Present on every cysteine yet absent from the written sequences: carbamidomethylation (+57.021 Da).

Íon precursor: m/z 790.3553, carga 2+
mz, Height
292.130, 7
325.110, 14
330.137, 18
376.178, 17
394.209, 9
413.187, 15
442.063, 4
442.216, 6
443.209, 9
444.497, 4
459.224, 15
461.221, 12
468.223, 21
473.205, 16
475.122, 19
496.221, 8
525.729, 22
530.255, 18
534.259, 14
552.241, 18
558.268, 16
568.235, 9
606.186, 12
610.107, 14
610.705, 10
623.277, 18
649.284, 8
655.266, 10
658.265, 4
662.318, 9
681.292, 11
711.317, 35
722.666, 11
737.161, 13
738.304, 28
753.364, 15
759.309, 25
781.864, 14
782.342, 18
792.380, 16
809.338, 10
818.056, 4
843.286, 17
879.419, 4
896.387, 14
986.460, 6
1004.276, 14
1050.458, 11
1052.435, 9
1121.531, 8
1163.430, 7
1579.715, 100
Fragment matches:
* 376.178 = y4
* 534.259 = y6 +SA
* 681.292 = y7 +M(+15.99)
* 738.304 = y8 +G
* 809.338 = y9 +A
* 896.387 = y10 +S
* 1050.458 = y12 +GP
* 525.729 = y12(2+)
* 711.317 = y16(2+)
* 459.224 = b5
* 530.255 = b6 +A
* 552.241 = y13-H2O(2+)
* 753.364 = b9-H2O
* 330.137 = internal SNAG
Possible sequences:
  ASVSNAGPSAGM(+15.99)SADGGK (99%)
PTMs: oxidation on M12 | Chemical formula: C61H102N20O27S | Precursor error: +1.0 ppm | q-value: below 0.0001 | Taxon: Caulobacter vibrioides | Observed mass: 1578.696 Da

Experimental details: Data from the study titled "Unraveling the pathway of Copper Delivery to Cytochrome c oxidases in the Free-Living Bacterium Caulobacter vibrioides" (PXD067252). This sample is of Caulobacter vibrioides NA1000 origin. Conditions of this sample: strain: NA1000; material: whole cells. Cleavage enzyme: trypsin. Instrument = timsTOF Pro.